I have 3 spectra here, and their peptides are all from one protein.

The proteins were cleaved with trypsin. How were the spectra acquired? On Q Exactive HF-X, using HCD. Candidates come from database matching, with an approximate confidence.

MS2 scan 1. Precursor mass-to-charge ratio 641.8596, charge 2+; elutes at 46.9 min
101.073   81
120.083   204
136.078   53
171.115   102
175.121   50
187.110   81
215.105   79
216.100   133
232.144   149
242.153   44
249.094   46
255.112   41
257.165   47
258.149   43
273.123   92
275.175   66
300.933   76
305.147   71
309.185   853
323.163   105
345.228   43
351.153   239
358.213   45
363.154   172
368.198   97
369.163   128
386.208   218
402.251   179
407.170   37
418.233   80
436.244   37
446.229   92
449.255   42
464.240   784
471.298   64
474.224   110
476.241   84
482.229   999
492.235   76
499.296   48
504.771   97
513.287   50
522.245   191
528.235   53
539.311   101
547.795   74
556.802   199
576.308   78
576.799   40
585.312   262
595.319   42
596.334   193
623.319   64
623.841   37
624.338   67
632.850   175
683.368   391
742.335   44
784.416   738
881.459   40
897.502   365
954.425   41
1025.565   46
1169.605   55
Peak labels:
175.121,y1
232.144,y2
345.228,y3
402.251,y4
539.311,y5
596.334,y6
683.368,y7
784.416,y8
897.502,y9
449.255,y9^2
1025.565,y10
513.287,y10^2
556.802,y11^2
585.312,y12^2
171.115,b2
258.149,b3
386.208,b4
499.296,b5
881.459,b9
504.771,y10-17^2
547.795,y11-18^2
576.308,y12-18^2
576.799,y12-17^2
368.198,b4-18
358.213,a4
471.298,a5
632.850,precursor-18^2
216.100,internal-SQ
242.153,internal-QL
255.112,internal-GSQ-18
273.123,internal-GSQ
101.073,imm Q
Best candidate: IGSQLTSGHGIGR
Certainty: almost certain

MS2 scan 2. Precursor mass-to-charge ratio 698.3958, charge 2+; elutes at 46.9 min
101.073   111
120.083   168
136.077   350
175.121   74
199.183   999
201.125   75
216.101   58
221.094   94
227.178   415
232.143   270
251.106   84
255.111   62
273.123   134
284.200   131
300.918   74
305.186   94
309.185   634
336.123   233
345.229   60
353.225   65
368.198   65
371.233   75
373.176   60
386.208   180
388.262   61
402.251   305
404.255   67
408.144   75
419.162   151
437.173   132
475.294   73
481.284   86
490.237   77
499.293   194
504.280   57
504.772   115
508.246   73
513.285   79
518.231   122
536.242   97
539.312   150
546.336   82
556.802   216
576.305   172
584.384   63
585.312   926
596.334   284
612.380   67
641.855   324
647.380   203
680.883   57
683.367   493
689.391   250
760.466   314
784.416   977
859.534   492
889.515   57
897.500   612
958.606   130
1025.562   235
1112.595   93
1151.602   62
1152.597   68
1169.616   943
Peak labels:
175.121,y1
232.143,y2
345.229,y3
402.251,y4
539.312,y5
596.334,y6
683.367,y7
784.416,y8
897.500,y9
1025.562,y10
513.285,y10^2
1112.595,y11
556.802,y11^2
1169.616,y12
585.312,y12^2
641.855,y13^2
227.178,b2
284.200,b3
371.233,b4
499.293,b5
612.380,b6
504.280,y10-18^2
504.772,y10-17^2
1151.602,y12-18
1152.597,y12-17
576.305,y12-18^2
353.225,b4-18
481.284,b5-18
199.183,a2
584.384,a6
689.391,precursor-18^2
216.101,internal-SQ
255.111,internal-GSQ-18
273.123,internal-GSQ
386.208,internal-IGSQ
101.073,imm Q
Best candidate: LIGSQLTSGHGIGR
Certainty: almost certain

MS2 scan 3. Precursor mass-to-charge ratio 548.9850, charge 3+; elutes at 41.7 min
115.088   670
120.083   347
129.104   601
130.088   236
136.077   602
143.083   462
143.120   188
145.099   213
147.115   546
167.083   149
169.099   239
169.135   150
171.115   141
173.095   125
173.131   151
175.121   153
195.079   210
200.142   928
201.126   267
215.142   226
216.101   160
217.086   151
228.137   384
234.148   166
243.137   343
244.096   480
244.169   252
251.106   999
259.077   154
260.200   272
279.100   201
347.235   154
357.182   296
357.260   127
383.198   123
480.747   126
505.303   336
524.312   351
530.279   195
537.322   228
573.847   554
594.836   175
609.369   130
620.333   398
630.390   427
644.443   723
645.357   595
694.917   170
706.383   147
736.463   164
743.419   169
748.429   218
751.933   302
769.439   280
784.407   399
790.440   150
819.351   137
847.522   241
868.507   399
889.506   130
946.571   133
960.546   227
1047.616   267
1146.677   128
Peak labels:
147.115,y1
260.200,y2
505.303,y5
620.333,y6
748.429,y7
946.571,y9
1047.616,y10
524.312,y10^2
1146.677,y11
573.847,y11^2
630.390,y12^2
694.917,y13^2
751.933,y14^2
143.083,b2
129.104,y1-18
130.088,y1-17
201.126,y4-17^2
743.419,y14-17^2
115.088,a2
357.182,internal-NEI
Best candidate: AANEIVTVVKN(deam)SGTLK
Certainty: almost certain

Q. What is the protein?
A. Pyruvate kinase (pyk, A0AAW9JYQ7, Carnobacterium maltaromaticum).

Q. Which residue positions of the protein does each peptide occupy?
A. AANEIVTVVKNSGTLK (138-153), LIGSQLTSGHGIGR (471-484), IGSQLTSGHGIGR (472-484).

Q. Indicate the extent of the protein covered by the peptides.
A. The peptides include 30 of the 585 residues of the protein (5%).